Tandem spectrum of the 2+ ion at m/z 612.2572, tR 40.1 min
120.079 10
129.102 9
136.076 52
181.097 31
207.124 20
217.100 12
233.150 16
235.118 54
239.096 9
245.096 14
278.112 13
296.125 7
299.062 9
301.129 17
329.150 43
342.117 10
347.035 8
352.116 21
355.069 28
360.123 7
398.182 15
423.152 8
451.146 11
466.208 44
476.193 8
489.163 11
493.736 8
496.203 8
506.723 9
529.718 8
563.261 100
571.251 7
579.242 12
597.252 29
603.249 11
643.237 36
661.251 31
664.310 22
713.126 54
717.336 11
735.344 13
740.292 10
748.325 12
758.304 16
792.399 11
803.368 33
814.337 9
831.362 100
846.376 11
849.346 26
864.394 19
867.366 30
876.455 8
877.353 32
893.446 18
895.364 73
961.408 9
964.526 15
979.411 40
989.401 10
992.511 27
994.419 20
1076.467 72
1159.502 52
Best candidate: M[Oxidation]PDEATPHYF
Reliability: 99%
Mods: oxidation on M1
Molecular formula: C55H74N12O18S
Mass error: +2.8 ppm
Matched intensity: 69%
Bonds covered: 9 of 9
Taxon: Homo sapiens
Measured neutral mass: 1222.500 Da
Order taken from the database: none
Peaks accounted for: immonium F at 120.079; immonium Y at 136.076; b2-64 at 181.097; int(PH-28) at 207.124; a2 at 217.100; int(PH) at 235.118; b2 at 245.096; b3-64 at 296.125; int(HY) at 301.129; y2 at 329.150; b3-18 at 342.117; b3 at 360.123; int(PHY) at 398.182; y3 at 466.208; b4 at 489.163; b5-64 at 496.203; b9^2 at 529.718; y4 at 563.261; b6-64 at 597.252; parent-18^2 at 603.249; b6-18 at 643.237; b6 at 661.251; y5 at 664.310; y6-18 at 717.336; y6 at 735.344; b7-18 at 740.292; b7 at 758.304; b8-64 at 831.362; y7-18 at 846.376; y7 at 864.394; a8 at 867.366; b8-18 at 877.353; b8 at 895.364; y8-18 at 961.408; y8 at 979.411; y9 at 1076.467

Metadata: The sample under study is from Homo sapiens. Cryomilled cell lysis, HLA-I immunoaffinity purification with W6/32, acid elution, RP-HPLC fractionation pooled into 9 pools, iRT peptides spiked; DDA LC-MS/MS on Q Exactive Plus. Conditions of this sample: strain: C1R.B*35:01; material: B-lymphoblastoid cells; genotype: transfected with HLA-B*35:01; treatment: uninfected; extract: HLA class I peptides immunopurified with W6/32 antibody; fraction: pool 8. No enzymatic digestion preceded the measurement of these peptides.